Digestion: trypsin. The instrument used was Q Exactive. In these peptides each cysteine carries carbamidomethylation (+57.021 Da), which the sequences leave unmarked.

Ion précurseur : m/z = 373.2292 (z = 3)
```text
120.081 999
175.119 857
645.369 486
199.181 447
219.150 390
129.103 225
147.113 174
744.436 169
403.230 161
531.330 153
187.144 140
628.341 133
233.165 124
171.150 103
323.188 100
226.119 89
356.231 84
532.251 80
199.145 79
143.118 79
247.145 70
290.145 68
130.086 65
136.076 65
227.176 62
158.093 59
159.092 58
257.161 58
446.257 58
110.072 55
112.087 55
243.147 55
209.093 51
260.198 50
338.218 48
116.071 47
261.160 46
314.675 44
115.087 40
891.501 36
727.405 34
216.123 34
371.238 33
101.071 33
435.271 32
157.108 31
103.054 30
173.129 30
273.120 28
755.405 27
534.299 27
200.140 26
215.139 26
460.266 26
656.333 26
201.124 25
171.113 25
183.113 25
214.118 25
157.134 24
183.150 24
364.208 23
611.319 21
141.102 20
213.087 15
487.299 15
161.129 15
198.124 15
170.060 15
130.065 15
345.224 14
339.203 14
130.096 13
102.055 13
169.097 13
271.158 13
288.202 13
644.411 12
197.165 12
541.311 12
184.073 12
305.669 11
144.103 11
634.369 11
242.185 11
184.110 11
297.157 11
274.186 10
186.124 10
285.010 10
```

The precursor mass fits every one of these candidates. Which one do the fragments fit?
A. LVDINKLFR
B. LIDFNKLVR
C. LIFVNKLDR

C, LIFVNKLDR.

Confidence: 0.99
Annotation:
112.087	R-17 immonium
120.081	F immonium
157.108	y1-18
158.093	y1-17
175.119	y1
186.124	internal VN-28
199.181	a2
214.118	internal VN
219.150	internal FV-28
227.176	b2
233.165	internal IF-28
242.185	internal KL
243.147	internal NK
247.145	internal FV
257.161	y4-18^2
261.160	internal IF
273.120	y2-17
290.145	y2
314.675	y5-17^2
323.188	y5^2
356.231	b3-18
364.208	y6-17^2
403.230	y3
446.257	y7^2
531.330	y4
628.341	y5-17
645.369	y5
727.405	y6-17
744.436	y6
891.501	y7